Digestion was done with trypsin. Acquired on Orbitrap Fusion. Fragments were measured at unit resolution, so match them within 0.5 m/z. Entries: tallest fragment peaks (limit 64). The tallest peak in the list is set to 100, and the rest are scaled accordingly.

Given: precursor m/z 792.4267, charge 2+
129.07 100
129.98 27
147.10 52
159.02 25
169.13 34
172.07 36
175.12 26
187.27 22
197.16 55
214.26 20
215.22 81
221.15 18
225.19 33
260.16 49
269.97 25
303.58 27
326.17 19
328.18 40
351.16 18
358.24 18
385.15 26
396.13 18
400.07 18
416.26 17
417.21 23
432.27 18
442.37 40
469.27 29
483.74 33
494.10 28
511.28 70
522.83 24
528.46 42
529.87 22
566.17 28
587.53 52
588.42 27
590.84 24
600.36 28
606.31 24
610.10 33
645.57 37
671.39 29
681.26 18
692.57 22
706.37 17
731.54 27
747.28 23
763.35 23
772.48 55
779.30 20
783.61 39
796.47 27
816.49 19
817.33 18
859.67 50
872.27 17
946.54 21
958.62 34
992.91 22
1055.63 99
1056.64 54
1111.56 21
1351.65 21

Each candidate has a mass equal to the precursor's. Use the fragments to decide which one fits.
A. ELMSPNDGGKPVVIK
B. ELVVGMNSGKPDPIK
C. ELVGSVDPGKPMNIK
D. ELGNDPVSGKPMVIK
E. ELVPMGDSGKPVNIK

ELGNDPVSGKPMVIK, listed as D.

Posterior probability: 0.99
Identified fragments:
- 129.07: y1-H2O
- 147.10: y1
- 215.22: a2
- 225.19: b2-H2O
- 260.16: y2
- 396.13: b4-H2O
- 511.28: b5-H2O
- 528.46: y10^2
- 587.53: y5
- 671.39: y13^2
- 772.48: y7
- 783.61: prec-H2O^2
- 859.67: y8
- 958.62: y9
- 1055.63: y10
- 1056.64: y10 13C